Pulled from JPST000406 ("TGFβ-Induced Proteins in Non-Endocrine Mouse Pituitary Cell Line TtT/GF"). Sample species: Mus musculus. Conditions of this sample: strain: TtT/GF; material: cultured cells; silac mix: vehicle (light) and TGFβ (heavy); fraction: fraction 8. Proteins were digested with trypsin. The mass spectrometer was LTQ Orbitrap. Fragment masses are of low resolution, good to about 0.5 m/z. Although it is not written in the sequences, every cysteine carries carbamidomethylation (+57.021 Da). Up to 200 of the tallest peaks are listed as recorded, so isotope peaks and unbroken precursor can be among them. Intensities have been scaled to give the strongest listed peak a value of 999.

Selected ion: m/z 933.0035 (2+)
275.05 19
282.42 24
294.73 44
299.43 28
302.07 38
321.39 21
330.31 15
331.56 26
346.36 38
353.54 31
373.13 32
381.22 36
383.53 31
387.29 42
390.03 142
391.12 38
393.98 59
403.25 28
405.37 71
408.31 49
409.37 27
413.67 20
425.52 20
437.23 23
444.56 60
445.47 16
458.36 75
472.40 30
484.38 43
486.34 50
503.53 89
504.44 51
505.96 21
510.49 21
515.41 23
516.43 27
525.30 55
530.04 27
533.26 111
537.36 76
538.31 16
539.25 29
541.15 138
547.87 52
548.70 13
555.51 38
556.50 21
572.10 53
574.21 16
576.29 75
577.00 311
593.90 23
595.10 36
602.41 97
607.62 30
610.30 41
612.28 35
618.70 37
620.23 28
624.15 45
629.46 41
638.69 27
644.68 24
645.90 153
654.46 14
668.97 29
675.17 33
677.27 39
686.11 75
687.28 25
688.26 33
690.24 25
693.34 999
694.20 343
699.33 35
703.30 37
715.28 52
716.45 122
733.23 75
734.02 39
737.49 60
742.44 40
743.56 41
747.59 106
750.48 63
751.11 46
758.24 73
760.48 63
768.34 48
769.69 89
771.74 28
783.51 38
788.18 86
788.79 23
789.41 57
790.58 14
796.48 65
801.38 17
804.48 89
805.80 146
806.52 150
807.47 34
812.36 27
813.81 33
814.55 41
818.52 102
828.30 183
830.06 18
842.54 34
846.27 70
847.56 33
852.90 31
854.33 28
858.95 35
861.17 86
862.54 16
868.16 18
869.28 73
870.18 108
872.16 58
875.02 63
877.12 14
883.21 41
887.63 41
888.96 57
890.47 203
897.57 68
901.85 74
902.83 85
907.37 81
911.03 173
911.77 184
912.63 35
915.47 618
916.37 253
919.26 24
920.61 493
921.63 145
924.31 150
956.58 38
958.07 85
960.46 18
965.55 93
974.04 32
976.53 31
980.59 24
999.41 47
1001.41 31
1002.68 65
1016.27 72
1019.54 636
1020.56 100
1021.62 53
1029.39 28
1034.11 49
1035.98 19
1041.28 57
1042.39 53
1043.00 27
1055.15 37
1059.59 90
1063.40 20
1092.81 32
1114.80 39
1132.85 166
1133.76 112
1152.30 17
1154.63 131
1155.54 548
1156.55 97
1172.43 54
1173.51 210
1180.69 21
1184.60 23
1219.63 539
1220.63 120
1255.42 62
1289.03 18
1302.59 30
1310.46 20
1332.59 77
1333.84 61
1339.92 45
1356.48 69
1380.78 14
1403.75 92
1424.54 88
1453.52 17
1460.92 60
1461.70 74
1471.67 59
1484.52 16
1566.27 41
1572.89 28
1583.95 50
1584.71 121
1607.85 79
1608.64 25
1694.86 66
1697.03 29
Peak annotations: 693.34 y6, 1019.54 y9, 1155.54 b11-NH3, 1219.63 y11, 920.61 y8, 694.20 y6 isotope, 828.30 b8-H2O, 1132.85 y10, 806.52 y7, 924.31 precursor-H2O 2+, 921.63 y8 isotope, 1154.63 b11-H2O, 1220.63 y11 isotope, 1133.76 y10 isotope, 533.26 b5, 1020.56 y9 isotope, 1156.55 b11-NH3 isotope, 1403.75 y13, 1059.59 b10, 804.48 y15 2+, 1607.85 y15, 733.23 b7, 1694.86 b16-H2O, 715.28 b7-H2O, 807.47 y7 isotope
Peptide: CPFGALSIVNLPSNLEK[Label:13C(6)]
Estimated confidence: 0.99
Lower-ranked matches: none found
PTMs: a heavy SILAC label on K17 | Calculated mass: 1863.9860 Da | Matched intensity: 37% | Cleavages seen: 9 of 16 | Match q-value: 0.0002 | From protein: ATP-binding cassette sub-family E member 1 (Abce1, P61222) | Observed mass: 1863.992 Da | Order not fixed by the main ion series: C1-P2, F3-G4, P12-K17